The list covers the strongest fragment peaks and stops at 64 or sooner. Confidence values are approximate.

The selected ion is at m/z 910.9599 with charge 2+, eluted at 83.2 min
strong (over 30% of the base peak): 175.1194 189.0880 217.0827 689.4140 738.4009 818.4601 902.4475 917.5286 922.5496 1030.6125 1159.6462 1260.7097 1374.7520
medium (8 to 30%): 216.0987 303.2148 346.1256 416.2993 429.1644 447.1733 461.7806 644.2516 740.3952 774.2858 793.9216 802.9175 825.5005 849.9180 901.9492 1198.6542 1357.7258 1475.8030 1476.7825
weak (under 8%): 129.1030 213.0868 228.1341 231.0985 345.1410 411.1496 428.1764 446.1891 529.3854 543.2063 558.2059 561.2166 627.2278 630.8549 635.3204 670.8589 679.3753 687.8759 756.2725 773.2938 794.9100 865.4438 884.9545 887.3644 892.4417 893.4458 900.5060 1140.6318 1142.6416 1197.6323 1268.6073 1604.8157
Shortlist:
1. SEETNTEIVEC(cam)ILKR	99%
Modified residues: carbamidomethylation on C11
Formula: C75H129N21O29S
Bonds covered: 13 of 14
Protein match: Proliferation marker protein Ki-67 (MKI67, P46013)
Protein's organism: Homo sapiens
Neutral mass: 1819.905 Da
Order not fixed by the main ion series: S1-E2
Peak labels: 917.53 -> y7; 1030.61 -> y8; 1159.65 -> y9; 217.08 -> b2; 1260.71 -> y10; 818.46 -> y6; 902.45 -> precursor-NH3²⁺; 175.12 -> y1; 1374.75 -> y11; 689.41 -> y5; 189.09 -> a2; 738.40 -> y12²⁺; 346.13 -> b3; 901.95 -> precursor-H2O²⁺; 416.30 -> y3; 303.21 -> y2; 1475.80 -> y12; 216.10 -> int(TN); 802.92 -> y13²⁺; 774.29 -> b7-NH3; 429.16 -> b4-H2O; 447.17 -> b4; 1357.73 -> y11-NH3; 644.25 -> b6-H2O; 793.92 -> y13-H2O²⁺; 529.39 -> y4; 213.09 -> int(ET-H2O); 900.51 -> y7-NH3; 773.29 -> b7-H2O; 687.88 -> y11²⁺; 543.21 -> b5-H2O; 345.14 -> int(ETN); 630.85 -> y10²⁺; 446.19 -> int(ETNT); 561.22 -> b5; 231.10 -> int(ET); 887.36 -> b8-NH3

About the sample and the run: Sample source (organism): Homo sapiens. Sample details: treatment: SP1 motif DNA; method: label-free; reduction/alkylation: DTT and iodoacetamide. The digesting enzyme was trypsin. These are HCD spectra.